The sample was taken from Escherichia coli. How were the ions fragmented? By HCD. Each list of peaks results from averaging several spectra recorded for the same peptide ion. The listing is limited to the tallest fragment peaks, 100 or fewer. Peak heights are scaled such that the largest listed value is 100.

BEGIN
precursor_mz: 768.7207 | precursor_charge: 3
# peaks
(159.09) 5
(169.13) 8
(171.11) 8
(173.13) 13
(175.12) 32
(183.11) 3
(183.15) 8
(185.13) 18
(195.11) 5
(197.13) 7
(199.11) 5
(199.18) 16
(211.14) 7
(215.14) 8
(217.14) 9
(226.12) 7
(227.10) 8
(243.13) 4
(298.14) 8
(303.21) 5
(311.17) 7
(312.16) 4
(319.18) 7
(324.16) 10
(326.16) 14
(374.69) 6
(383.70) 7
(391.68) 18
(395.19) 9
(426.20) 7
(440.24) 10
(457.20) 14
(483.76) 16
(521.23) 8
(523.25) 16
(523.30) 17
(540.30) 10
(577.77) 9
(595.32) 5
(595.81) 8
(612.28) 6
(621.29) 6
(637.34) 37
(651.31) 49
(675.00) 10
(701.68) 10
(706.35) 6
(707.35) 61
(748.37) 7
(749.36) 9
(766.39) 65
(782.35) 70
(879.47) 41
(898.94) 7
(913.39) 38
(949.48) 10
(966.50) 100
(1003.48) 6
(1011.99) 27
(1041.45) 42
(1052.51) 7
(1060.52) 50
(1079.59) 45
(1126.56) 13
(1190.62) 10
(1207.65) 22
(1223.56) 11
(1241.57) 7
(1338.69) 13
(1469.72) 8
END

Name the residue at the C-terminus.
Arginine, i.e. R.

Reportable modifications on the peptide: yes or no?
No, none.

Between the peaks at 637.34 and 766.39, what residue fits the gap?
A difference of 129.05 is observed; it matches glutamate (E), residue mass 129.04.

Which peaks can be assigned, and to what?
175.12 (y1 +R); 303.21 (y2 +K); 523.30 (y4 +GY); 637.34 (y5 +N); 319.18 (y5^2); 766.39 (y6 +E); 383.70 (y6^2); 879.47 (y7 +I); 440.24 (y7^2); 483.76 (y8^2 +S); 1079.59 (y9 +L); 540.30 (y9^2); 1207.65 (y10 +Q); 1469.72 (y12 +MM); 898.94 (y15^2 +AQQ); 1011.99 (y17^2 +PE); 675.00 (y17^3); 1060.52 (y18^2 +P); 707.35 (y18^3); 185.13 (b2 +AL); 748.37 (y6-H2O); 749.36 (y6-NH3); 374.69 (y6-H2O^2); 1190.62 (y10-NH3); 595.32 (y10-H2O^2); 595.81 (y10-NH3^2); 1003.48 (y17-NH3^2); 183.15 (int LP-CO); 195.11 (int PP); 199.11 (int PE-CO); 211.14 (int LP); 215.14 (int IE-CO); 227.10 (int PE); 243.13 (int IE); 298.14 (int PEA); 324.16 (int PPE); 395.19 (int PPEA); 426.20 (int PEAQ); 457.20 (int EAQQ); 523.25 (int PPEAQ); 651.31 (int PPEAQQ)

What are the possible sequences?
ALPPEAQQMMQLSIENGYKR (prob. 99%)